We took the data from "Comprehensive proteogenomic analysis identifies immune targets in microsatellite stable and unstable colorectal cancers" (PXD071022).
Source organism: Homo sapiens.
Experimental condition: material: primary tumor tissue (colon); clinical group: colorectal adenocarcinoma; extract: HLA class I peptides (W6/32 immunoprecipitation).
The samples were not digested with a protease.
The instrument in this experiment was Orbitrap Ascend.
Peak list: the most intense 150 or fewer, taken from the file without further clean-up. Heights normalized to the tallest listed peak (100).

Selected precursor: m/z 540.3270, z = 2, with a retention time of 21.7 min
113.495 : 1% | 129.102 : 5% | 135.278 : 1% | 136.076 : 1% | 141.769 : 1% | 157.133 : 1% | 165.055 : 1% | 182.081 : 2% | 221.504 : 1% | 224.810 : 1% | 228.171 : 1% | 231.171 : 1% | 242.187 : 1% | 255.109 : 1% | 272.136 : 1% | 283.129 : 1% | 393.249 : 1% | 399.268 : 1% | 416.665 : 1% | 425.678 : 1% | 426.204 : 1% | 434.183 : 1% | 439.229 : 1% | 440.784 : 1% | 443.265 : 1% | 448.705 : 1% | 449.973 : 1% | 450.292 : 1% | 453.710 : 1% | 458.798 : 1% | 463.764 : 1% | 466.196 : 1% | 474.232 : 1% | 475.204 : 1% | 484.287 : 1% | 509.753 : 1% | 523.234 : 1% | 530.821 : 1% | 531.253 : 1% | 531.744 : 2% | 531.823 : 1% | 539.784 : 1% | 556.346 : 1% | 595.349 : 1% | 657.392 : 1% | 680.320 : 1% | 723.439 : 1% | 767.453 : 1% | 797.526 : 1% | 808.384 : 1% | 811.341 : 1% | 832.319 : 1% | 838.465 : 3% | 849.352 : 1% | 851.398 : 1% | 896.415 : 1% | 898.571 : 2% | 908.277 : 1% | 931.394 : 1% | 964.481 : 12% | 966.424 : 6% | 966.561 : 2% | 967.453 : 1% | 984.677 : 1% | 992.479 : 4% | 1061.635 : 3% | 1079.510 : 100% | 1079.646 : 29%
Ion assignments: 182.081 y1, 283.129 y2, 595.349 y5, 723.439 y6, 838.465 y7, 966.561 y8, 242.187 b2, 797.526 b7, 399.268 b7^2, 898.571 b8, 440.784 b8-H2O^2, 1079.646 precursor, 136.076 Imm-Y
Putative peptide: LKDKKAITY (0.90)
Mods: none
Calculated monoisotopic mass: 1078.6386 Da
Mass error: +0.7 ppm
Intensity explained: 22%
From protein: Pseudouridylate synthase PUS7L (PUS7L, Q9H0K6)
Protein positions: 337-345
Species: Homo sapiens
Measured neutral mass: 1078.639 Da
Order not fixed by the main ion series: K5-I7